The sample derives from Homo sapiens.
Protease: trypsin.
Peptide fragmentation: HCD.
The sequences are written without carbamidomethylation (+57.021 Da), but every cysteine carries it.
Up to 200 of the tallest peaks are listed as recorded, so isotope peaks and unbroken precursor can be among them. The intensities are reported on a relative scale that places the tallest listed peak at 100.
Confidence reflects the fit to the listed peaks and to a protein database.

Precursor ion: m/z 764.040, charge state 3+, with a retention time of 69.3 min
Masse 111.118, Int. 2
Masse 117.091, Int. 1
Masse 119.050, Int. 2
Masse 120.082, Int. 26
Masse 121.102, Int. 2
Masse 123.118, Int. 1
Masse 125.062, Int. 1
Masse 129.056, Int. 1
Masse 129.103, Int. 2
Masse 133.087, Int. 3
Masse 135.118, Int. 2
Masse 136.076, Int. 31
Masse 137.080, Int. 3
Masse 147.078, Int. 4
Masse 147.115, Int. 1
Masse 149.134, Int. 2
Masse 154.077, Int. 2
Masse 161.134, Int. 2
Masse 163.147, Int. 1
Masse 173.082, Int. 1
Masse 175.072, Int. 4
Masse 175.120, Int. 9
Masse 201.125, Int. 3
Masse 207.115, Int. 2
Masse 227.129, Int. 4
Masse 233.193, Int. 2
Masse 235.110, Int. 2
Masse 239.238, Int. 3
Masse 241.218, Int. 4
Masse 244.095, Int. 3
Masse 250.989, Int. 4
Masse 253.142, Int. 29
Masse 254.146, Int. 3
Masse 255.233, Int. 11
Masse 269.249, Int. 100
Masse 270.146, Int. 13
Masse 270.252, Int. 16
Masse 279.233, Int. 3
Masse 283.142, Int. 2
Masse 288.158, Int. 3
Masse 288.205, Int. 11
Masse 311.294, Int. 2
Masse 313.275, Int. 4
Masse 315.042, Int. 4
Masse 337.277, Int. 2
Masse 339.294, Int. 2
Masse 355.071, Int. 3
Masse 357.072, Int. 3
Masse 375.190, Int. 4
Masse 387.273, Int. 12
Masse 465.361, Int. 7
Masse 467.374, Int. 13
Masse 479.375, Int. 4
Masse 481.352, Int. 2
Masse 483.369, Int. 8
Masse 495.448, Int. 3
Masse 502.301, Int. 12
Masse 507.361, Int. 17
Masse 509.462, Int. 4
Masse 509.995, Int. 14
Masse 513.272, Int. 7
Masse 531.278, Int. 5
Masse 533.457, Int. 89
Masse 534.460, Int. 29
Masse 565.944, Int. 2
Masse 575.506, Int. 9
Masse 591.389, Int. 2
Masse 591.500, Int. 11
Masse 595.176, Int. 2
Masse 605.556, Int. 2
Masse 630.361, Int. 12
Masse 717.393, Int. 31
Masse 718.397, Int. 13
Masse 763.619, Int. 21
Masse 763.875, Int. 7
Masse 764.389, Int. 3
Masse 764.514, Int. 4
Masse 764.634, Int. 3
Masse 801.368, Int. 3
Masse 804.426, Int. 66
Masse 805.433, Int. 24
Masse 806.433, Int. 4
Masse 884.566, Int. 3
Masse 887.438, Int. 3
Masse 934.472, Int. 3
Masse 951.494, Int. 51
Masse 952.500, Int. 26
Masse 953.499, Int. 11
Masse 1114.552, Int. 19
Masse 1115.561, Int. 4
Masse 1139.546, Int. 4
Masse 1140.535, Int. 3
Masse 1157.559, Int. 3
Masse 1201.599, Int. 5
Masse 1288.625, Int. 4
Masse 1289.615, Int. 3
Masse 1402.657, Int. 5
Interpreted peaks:
| m/z | ion |
|---|---|
| 175.120 | y1 |
| 288.205 | y2 |
| 387.273 | y3 |
| 502.301 | y4 |
| 630.361 | y5 |
| 717.393 | y6 |
| 804.426 | y7 |
| 951.494 | y8 |
| 1114.552 | y9 |
| 1201.599 | y10 |
| 1288.625 | y11 |
| 1402.657 | y12 |
| 175.072 | b2 |
| 288.158 | b3 |
| 375.190 | b4 |
| 531.278 | b6 |
| 934.472 | y8-NH3 |
| 270.146 | b3-H2O |
| 513.272 | b6-H2O |
| 147.078 | a2 |
| 201.125 | internal-SL |
| 207.115 | internal-FS-CO |
| 235.110 | internal-FS |
| 244.095 | internal-QD |
| 120.082 | imm. F |
| 136.076 | imm. Y |
| 137.080 | imm. Y iso1 |
| 718.397 | y6 iso1 |
| 805.433 | y7 iso1 |
| 806.433 | y7 iso2 |
| 952.500 | y8 iso1 |
| 953.499 | y8 iso2 |
| 1115.561 | y9 iso1 |
Candidate: SSLSGVEN(deam)LNSSYFSSQDVLR
Assignment confidence: tentative
Also possible: SSLSGVENLN(deam)SSYFSSQDVLR (doubtful); SSLSGVENLNSSYFSSQDVLR as its M+1 isotope (doubtful)
From protein: Zinc finger and BTB domain-containing protein 18 (ZBTB18, Q99592)
Protein's organism: Homo sapiens